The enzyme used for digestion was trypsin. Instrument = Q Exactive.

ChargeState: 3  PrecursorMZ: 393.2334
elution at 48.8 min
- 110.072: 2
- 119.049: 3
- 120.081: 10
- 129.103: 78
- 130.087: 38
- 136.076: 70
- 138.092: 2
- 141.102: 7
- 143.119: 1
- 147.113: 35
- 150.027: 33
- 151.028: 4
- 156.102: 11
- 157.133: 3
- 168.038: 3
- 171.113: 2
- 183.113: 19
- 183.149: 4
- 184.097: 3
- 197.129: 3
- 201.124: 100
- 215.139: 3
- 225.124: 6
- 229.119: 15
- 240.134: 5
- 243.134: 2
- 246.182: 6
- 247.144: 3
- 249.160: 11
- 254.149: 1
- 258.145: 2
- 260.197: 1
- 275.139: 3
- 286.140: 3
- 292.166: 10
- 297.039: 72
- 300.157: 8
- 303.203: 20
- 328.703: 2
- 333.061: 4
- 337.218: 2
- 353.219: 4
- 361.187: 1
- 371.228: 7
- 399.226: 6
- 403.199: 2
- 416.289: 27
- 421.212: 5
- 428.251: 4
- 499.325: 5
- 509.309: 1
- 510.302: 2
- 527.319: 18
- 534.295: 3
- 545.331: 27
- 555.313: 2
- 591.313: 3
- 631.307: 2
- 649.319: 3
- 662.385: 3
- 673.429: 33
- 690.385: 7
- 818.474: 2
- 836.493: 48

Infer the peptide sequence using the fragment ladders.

Neutral precursor mass: 1176.678 Da, from m/z 393.2334 at charge 3+.

Reading the y ions from the C-terminus, with water plus a proton (19.018) as the start:
y1 147.113: +128.095 = K
y2 246.182: +99.069 = V
y3 303.203: +57.021 = G
y4 416.289: +113.086 = L/I
y5 545.331: +129.042 = E
y6 673.429: +128.098 = K
y7 836.493: +163.064 = Y
Intact peptide (MH+) less the final y ion: 341.19 = an unread stretch

Result: [341.19 Da]YKELGVK, incomplete where a mass is shown. L stands for leucine or isoleucine, which have the same mass.

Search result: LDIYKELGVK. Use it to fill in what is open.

341.19 = LDI (calculated 341.195)
Total: 1176.675 Da calculated, 1176.678 Da from the precursor.

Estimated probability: 0.99
Fragment annotation: 129.10 = y1-H2O, 130.09 = y1-NH3, 136.08 = imm. Y, 143.12 = int(LG-CO), 147.11 = y1, 171.11 = int(LG), 201.12 = a2, 215.14 = int(EL-CO), 225.12 = int(EL-H2O), 229.12 = b2, 240.13 = int(KE-H2O), 243.13 = int(EL), 246.18 = y2, 258.15 = int(KE), 292.17 = int(YK), 300.16 = int(ELG), 303.20 = y3, 328.70 = y6-NH3 2+, 337.22 = y6 2+, 353.22 = int(KEL-H2O), 371.23 = int(KEL), 399.23 = int(ELGV), 403.20 = int(YKE-H2O), 416.29 = y4, 421.21 = int(YKE), 428.25 = int(KELG), 527.32 = y5-H2O, 534.30 = int(IYKE), 545.33 = y5, 673.43 = y6, 818.47 = y7-H2O, 836.49 = y7